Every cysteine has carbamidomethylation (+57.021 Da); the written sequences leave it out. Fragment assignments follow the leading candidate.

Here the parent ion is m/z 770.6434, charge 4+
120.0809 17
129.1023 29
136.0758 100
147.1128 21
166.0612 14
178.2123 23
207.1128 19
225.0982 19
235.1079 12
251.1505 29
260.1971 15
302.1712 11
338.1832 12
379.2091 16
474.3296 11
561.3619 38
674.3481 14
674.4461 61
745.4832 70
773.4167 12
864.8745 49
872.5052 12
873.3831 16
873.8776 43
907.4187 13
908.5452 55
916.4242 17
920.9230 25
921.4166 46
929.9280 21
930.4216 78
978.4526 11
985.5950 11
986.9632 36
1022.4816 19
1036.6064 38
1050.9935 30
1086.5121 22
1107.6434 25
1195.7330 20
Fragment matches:
147.1128	y_1 +K
260.1971	y_2 +I
474.3296	y_4 +TL
561.3619	y_5 +S
674.4461	y_6 +I
745.4832	y_7 +A
908.5452	y_8 +Y
1036.6064	y_10 +GA
1107.6434	y_11 +A
251.1505	b_2 +IH
379.2091	b_3 +Q
873.8776	b_16(2+)
930.4216	b_17(2+) +L
986.9632	b_18(2+) +L
1022.4816	b_19(2+) +A
1050.9935	b_20(2+) +G
1086.5121	b_21(2+) +A
129.1023	y_1-H2O
864.8745	b_16-H2O(2+)
921.4166	b_17-H2O(2+)
207.1128	internal AY-CO
235.1079	internal AY
302.1712	internal IST
136.0758	Y immonium
Best match: IHQNNGLDTENNHN[Deamidated]GSLLAGAYAISTLIK
Certainty: 0.40
Close rivals: IHQNN[Deamidated]GLDTENNHNGSLLAGAYAISTLIK - 0.40; IHQNNGLDTENN[Deamidated]HNGSLLAGAYAISTLIK - 0.05; IHQNNGLDTEN[Deamidated]NHNGSLLAGAYAISTLIK - 0.05
Positional isomers that this scan does not fully resolve.
Observed mass: 3078.544 Da

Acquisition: The specimen is from Borreliella burgdorferi. Conditions of this sample: run type: fraction series; strain: B31-5A4; extract: total proteome, high pH reversed-phase fractionation; fraction: fraction 10.